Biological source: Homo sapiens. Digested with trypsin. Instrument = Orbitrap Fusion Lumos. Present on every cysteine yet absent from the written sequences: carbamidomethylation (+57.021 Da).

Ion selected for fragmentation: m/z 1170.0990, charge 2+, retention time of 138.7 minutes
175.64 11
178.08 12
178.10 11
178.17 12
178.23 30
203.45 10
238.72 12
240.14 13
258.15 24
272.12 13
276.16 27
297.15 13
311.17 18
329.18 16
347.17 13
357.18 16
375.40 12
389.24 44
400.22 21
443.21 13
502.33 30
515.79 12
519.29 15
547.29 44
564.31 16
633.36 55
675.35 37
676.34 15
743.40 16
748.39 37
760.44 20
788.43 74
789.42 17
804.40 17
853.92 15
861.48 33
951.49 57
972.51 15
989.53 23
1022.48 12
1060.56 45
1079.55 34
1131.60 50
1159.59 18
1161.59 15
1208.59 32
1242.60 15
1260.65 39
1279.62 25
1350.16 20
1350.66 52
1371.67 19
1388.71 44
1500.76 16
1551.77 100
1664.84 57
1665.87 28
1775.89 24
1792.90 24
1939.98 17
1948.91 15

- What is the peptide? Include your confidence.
  KAEAFQLYQEAAQLDMLLEK, 99%

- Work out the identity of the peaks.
  276.16 -> y2 +EK | 389.24 -> y3 +L | 502.33 -> y4 +L | 633.36 -> y5 +M | 748.39 -> y6 +D | 861.48 -> y7 +L | 989.53 -> y8 +Q | 1060.56 -> y9 +A | 1131.60 -> y10 +A | 1260.65 -> y11 +E | 1388.71 -> y12 +Q | 1551.77 -> y13 +Y | 1664.84 -> y14 +L | 1792.90 -> y15 +Q | 1939.98 -> y16 +F | 329.18 -> b3 +KAE | 400.22 -> b4 +A | 547.29 -> b5 +F | 675.35 -> b6 +Q | 788.43 -> b7 +L | 951.49 -> b8 +Y | 1079.55 -> b9 +Q | 1208.59 -> b10 +E | 1279.62 -> b11 +A | 1350.66 -> b12 +A | 853.92 -> b15^2 +QLD | 258.15 -> y2-H2O | 972.51 -> y8-NH3 | 1371.67 -> y12-NH3 | 1775.89 -> y15-NH3 | 311.17 -> b3-H2O | 519.29 -> a5 | 1161.59 -> p-NH3^2 | 272.12 -> int(AEA) | 357.18 -> int(QLD)

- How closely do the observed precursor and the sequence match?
  With a calculated m/z of 1170.1012, the error comes to -1.9 ppm.

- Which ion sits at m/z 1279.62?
  The peak at m/z 1279.62 is the ion b11, which here means the first 11 residues (KAEAFQLYQEA), charge 1+.

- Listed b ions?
  b3, b4, b5, b6, b7, b8, b9, b10, b11, b12 and b15.

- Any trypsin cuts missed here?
  Missed sites: 1, after K1.